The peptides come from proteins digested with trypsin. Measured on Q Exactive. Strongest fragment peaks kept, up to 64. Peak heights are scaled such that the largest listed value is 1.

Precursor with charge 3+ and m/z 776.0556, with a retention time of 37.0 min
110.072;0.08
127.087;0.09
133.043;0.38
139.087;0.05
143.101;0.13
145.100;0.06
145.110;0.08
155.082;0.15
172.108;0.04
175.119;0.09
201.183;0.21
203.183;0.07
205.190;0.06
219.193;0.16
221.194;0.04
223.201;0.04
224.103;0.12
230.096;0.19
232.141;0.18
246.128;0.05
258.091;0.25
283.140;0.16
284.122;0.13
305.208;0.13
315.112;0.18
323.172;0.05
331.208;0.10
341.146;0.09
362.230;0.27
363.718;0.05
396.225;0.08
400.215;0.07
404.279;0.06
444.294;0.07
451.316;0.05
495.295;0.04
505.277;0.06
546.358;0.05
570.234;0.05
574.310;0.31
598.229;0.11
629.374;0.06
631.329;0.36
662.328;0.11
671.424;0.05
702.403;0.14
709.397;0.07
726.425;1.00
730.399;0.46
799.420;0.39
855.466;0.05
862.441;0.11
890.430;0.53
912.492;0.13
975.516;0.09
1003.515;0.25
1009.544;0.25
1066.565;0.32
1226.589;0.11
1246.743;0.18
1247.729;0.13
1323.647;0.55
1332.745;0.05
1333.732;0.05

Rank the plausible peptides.
[iTRAQ8plex]-GPDGVC[Carbamidomethyl]IPC[Carbamidomethyl]GPGEPGQLVGR - 99%

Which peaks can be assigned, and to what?
| m/z | ion |
|---|---|
| 726.43 | y7 |
| 1323.65 | y13 |
| 890.43 | b6 |
| 730.40 | b5 |
| 133.04 | imm. C(cam) |
| 631.33 | b4 |
| 1066.57 | y11 |
| 574.31 | b3 |
| 362.23 | b1 |
| 1009.54 | y10 |
| 1003.52 | b7 |
| 258.09 | PC[Carbamidomethyl] internal |
| 230.10 | PC[Carbamidomethyl]-CO internal |
| 232.14 | y2 |
| 315.11 | PC[Carbamidomethyl]G internal |
| 283.14 | PGQ internal |
| 155.08 | GP internal |
| 702.40 | a5 |
| 284.12 | PGE internal |
| 912.49 | y9 |
| 1226.59 | y12 |
| 662.33 | y13++ |
| 598.23 | PC[Carbamidomethyl]GPGE internal |
| 862.44 | a6 |
| 331.21 | y3 |
| 175.12 | y1 |
| 975.52 | a7 |
| 127.09 | GP-CO internal |
| 341.15 | GPGE internal |
| 396.23 | PGQL internal |
| 444.29 | y4 |
| 709.40 | y7-NH3 |
| 629.37 | y6 |
| 505.28 | y10++ |
| 855.47 | y8 |
| 363.72 | y7++ |
| 495.30 | PGQLV internal |

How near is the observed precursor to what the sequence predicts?
The m/z should be 776.0577 in theory, so the error is -2.7 ppm.